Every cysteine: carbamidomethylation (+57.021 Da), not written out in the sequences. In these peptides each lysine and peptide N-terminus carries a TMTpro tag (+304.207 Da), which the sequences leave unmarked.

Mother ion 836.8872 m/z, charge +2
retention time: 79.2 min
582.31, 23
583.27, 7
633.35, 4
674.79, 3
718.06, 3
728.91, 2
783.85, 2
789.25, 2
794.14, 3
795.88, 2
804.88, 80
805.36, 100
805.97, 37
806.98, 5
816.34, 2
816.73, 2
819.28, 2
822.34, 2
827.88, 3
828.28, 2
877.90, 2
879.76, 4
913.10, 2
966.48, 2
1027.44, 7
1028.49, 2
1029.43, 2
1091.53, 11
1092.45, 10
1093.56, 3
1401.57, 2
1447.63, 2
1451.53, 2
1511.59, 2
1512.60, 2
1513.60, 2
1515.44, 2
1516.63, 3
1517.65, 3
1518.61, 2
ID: M(+15.99)EYMTDYFPR (confidence 90%)
Modifications: oxidation on M1
Precursor error: +0.1 ppm
Share of listed intensity explained: 13%
Bond coverage: 2 of 9
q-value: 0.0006
Residues the ladder does not order: M1-D6, Y7-F8, P9-R10
Assignments:
- y_4, 582.31
- b_6, 1091.53
- b_8, 1401.57
- p-H2O(2+), 827.88
- y_4 isotope, 583.27

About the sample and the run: Material from Macaca mulatta was analysed. Sample details: run type: fraction series; material: seminal fluid; mixed conditions: pre-THC, moderate THC, heavy THC and post-discontinuation samples plus pooled reference. Proteolysis: trypsin. The mass spectrometer used for acquisition was Orbitrap Fusion. Fragment tolerance: 0.5 m/z.